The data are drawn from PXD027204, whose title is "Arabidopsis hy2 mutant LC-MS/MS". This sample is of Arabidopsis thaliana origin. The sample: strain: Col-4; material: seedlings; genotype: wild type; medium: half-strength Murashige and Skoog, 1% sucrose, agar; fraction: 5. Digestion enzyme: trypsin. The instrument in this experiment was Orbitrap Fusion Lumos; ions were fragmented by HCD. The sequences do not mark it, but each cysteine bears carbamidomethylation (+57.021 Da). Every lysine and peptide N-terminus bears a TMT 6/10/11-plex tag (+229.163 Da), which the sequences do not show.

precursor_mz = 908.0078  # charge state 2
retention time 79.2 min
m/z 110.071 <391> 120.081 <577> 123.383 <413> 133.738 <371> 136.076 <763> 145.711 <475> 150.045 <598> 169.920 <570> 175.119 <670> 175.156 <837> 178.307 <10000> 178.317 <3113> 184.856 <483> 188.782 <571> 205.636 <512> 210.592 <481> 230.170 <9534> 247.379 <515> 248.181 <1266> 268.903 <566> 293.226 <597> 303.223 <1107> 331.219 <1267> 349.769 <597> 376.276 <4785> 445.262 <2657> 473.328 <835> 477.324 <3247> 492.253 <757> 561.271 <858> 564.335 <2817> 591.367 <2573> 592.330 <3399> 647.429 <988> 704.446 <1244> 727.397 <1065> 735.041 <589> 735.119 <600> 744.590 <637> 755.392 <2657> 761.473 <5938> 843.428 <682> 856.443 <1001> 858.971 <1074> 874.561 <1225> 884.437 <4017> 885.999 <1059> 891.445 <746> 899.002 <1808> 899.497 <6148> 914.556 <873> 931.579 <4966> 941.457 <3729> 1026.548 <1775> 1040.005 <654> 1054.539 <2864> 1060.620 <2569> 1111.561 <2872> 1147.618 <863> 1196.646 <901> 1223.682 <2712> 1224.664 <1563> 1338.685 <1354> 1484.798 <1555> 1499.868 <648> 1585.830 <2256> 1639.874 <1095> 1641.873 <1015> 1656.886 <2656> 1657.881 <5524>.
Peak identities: 376.276 -> y1, 477.324 -> y2, 591.367 -> y3, 704.446 -> y4, 761.473 -> y5, 874.561 -> y6, 931.579 -> y7, 1060.620 -> y8, 1223.682 -> y9, 1484.798 -> y11, 331.219 -> b1, 445.262 -> b2, 592.330 -> b3, 755.392 -> b4, 884.437 -> b5, 941.457 -> b6, 1054.539 -> b7, 1111.561 -> b8, 1338.685 -> b10, 914.556 -> y7-NH3, 303.223 -> a1, 564.335 -> a3, 727.397 -> a4, 856.443 -> a5, 1026.548 -> a7, 899.002 -> p-H2O^2+, 899.497 -> p-NH3^2+, 120.081 -> immonium F, 136.076 -> immonium Y, 230.170 -> intact tag
Hits: {"TNFYEGIGLNTK": "99%"}
PTMs: only the fixed ones
Chemical formula: C77[13C]8H133N17[15N]2O24
Calculated monoisotopic mass: 1813.9980 Da
Mass error: +1.7 ppm
Explained intensity: 63%
Cleavages seen: 11 of 11
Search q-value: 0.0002
Source protein: Magnesium-protoporphyrin IX monomethyl ester [oxidative] cyclase, chloroplastic (CRD1, Q9M591)
Position in protein: 302-313
Measured neutral mass: 1814.001 Da